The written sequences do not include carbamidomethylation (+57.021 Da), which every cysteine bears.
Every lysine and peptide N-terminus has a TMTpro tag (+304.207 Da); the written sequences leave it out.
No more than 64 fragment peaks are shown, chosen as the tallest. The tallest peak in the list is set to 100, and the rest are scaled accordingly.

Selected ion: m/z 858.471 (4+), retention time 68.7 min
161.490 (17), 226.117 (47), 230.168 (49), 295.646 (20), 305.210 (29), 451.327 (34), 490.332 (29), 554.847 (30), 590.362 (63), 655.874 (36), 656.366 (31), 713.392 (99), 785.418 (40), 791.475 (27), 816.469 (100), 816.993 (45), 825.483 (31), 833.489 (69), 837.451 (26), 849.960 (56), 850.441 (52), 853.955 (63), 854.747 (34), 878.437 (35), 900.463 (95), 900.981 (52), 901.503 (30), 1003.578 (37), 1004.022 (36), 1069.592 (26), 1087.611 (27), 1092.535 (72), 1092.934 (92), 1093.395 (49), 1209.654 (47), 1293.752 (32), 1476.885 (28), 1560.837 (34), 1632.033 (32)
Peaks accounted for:
713.392 b7^2
900.463 b11^2
590.362 b5^2
849.960 b10^2
785.418 b9^2
1003.578 y15^2
1004.022 b13-H2O^2
655.874 b6^2
1293.752 b6-NH3
554.847 b4^2
490.332 b3^2
Leading candidate: KIEEAMDGSETPQLFTVLPEKR (prob. 90%)
PTMs: only the fixed ones; Chemical formula: C134[13C]21H255N31[15N]6O46S; Share of listed intensity explained: 32%; Bond coverage: 8 of 21; Precursor neutral mass: 3429.855 Da

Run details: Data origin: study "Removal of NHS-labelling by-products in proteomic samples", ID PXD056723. Organisms in this study: Homo sapiens and Bos taurus. Experimental condition: strain: Expi293; material: cell line tryptic peptides; treatment: Tris quench. Digested with trypsin. Data were collected with HCD fragmentation on Orbitrap Ascend.